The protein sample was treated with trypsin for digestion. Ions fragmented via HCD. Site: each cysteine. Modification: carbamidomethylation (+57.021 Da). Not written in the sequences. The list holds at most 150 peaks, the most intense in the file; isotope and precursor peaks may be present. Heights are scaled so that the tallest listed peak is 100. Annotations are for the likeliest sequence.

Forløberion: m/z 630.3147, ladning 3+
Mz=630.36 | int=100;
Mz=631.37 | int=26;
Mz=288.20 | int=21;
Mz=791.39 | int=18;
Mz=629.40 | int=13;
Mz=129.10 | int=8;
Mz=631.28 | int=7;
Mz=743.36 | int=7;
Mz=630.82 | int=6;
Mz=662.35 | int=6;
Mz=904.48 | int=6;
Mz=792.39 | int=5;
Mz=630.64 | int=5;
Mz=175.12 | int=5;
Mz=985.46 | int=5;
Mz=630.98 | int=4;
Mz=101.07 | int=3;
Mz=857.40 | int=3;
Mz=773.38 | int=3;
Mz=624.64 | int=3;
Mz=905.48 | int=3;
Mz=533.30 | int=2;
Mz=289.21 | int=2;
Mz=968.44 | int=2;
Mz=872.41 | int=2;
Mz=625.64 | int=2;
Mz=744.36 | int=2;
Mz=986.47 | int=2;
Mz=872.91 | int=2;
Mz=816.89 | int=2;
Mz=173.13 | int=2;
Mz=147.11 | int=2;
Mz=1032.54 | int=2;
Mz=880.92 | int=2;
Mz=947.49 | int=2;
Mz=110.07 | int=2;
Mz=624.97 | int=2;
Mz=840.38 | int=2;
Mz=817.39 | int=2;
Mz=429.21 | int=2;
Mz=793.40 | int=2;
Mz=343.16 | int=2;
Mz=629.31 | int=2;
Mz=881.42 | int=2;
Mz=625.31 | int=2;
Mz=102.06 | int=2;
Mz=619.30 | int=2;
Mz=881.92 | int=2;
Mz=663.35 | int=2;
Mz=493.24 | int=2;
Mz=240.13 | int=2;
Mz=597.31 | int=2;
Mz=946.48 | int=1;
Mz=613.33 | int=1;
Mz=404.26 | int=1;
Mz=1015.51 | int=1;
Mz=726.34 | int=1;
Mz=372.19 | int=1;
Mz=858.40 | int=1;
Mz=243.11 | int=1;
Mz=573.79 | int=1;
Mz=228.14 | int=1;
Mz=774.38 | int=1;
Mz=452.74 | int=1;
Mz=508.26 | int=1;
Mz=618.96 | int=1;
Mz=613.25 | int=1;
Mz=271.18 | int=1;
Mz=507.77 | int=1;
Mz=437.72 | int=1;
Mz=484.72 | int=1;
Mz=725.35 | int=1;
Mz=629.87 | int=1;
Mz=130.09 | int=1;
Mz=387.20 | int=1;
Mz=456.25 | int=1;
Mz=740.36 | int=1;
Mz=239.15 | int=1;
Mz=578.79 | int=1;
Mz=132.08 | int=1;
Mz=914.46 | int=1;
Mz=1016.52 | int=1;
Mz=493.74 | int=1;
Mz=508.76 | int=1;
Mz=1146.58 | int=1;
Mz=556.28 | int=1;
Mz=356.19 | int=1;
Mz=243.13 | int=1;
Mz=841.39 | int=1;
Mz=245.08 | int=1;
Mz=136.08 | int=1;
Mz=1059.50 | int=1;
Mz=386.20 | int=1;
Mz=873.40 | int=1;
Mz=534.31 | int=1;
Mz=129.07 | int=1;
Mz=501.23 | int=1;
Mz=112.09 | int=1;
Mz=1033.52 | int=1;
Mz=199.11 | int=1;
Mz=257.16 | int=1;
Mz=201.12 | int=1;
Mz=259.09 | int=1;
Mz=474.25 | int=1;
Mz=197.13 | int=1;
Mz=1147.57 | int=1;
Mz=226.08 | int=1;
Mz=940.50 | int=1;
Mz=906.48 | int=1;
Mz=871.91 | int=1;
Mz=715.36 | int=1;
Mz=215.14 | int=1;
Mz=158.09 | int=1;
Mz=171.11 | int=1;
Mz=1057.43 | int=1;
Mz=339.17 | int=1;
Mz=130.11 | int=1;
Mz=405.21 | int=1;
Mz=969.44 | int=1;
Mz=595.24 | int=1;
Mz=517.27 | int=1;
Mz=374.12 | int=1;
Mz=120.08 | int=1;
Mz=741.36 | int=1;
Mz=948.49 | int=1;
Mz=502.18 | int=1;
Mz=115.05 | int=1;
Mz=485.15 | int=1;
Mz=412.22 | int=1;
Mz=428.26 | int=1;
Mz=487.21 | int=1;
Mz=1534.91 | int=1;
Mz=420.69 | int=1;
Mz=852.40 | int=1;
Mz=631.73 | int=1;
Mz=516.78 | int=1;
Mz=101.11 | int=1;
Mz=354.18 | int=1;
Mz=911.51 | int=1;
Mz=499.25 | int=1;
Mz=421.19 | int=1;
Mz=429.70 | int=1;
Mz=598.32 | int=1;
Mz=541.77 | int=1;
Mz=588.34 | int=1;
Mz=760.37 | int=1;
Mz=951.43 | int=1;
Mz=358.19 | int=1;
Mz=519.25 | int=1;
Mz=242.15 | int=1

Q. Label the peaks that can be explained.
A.
791.39  y6+
129.10  y1-H2O+
743.36  b6+
662.35  y5+
904.48  y7+
792.39  y6+ M+1
985.46  b8+
101.07  immonium Q
857.40  b7+
773.38  y6-H2O+
624.64  prec-NH3+++
905.48  y7+ M+1
533.30  y4+
968.44  b8-NH3+
872.41  y14-NH3++
625.64  prec-NH3+++ M+3
744.36  b6+ M+1
986.47  b8+ M+1
872.91  y14-NH3++ M+1
816.89  y13++
147.11  y1+
1032.54  y8+
880.92  y14++
624.97  prec-NH3+++ M+1
840.38  b7-NH3+
817.39  y13++ M+1
429.21  b7++
793.40  y6+ M+2
881.42  y14++ M+1
625.31  prec-NH3+++ M+2
102.06  immonium E
881.92  y14++ M+2
663.35  y5+ M+1
493.24  b8++
240.13  b2-NH3+
404.26  y3+
1015.51  y8-NH3+
726.34  b6-NH3+
372.19  b3+
858.40  b7+ M+1
243.11  internal-NQ
573.79  y9++
228.14  internal-IN
774.38  y6-H2O+ M+1
452.74  y7++
508.26  y8-NH3++
613.25  b5-NH3+
507.77  y8-H2O++
484.72  b8-NH3++
725.35  b6-H2O+
130.09  y1-NH3+
387.20  y6-H2O++
239.15  b2-H2O+
493.74  b8++ M+1
508.76  y8-NH3++ M+1
1146.58  y9+
356.19  internal-INQ
243.13  internal-EI
841.39  b7-NH3+ M+1
245.08  internal-DE
534.31  y4+ M+1
501.23  b4+
112.09  immonium R-NH3
257.16  b2+
259.09  internal-EE
906.48  y7+ M+2
871.91  b14++
715.36  a6+
215.14  internal-EI-CO
130.11  y1-H2O+ M+1
969.44  b8-NH3+ M+1
517.27  y8++ M+1
374.12  internal-DEE
120.08  b2-H2O++
502.18  internal-QDEE
487.21  internal-DEEI
420.69  b7-NH3++
516.78  y8++
101.11  a1+
354.18  b3-H2O+
421.19  b7-NH3++ M+1
242.15  internal-QI

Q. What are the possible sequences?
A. KQDEEINQIEEERTK
Probability: 99%

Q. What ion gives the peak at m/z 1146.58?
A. m/z 1146.58 is labelled y9+, which refers to the last 9 residues (NQIEEERTK), charge 1+.

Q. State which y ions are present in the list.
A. y1, y3, y4, y5, y6, y7, y8, y9, y13 and y14.

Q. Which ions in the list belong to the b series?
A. b2, b3, b4, b6, b7, b8 and b14.

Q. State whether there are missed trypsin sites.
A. n = 2; after K1 and R13.